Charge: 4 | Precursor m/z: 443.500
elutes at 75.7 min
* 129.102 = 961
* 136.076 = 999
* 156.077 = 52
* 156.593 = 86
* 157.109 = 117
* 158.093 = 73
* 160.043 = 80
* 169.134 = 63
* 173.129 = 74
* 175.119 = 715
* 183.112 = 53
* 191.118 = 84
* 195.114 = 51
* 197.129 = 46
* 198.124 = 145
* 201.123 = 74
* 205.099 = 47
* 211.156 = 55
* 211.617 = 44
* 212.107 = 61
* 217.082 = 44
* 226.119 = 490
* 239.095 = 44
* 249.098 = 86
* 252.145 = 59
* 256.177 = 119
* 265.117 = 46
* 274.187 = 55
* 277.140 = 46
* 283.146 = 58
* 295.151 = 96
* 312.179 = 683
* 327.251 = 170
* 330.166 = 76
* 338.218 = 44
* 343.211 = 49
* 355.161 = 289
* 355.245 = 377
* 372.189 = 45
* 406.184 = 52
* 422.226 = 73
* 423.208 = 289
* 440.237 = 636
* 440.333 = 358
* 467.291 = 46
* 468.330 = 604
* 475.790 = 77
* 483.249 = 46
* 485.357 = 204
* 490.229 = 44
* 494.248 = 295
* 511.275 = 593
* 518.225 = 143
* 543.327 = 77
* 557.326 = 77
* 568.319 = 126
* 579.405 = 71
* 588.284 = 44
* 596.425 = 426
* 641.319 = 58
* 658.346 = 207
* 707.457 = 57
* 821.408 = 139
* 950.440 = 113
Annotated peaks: y(1) 175.119, y(2) 312.179, y(2)^2 156.593, y(3) 440.237, y(4) 511.275, y(5) 658.346, y(6) 821.408, y(7) 950.440, y(9)^2 588.284, b(2) 256.177, b(3) 355.245, b(4) 468.330, b(5) 596.425, b(8)^2 475.790, b(9)^2 557.326, y(1)-18 157.109, y(1)-17 158.093, y(2)-17 295.151, y(3)-18 422.226, y(3)-17 423.208, y(3)-17^2 212.107, y(4)-17 494.248, y(5)-17 641.319, b(3)-17 338.218, a(3) 327.251, a(4) 440.333, internal PQ-28 198.124, internal PQ 226.119, internal PQE 355.161, internal PQEY 518.225, imm. Y 136.076
Possible identities:
  RVVLKPQEYFAQHR, 0.99
PTMs: none
Explained intensity: 74%
Bonds covered: 11 of 13
Organism: Leishmania tarentolae
Measured neutral mass: 1769.971 Da

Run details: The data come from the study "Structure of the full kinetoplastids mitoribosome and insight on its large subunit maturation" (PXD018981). The study covers Leishmania tarentolae and Trypanosoma cruzi cruzi. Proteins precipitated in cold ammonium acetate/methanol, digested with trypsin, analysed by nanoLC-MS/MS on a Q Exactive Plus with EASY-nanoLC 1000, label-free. Protein digestion was performed with trypsin.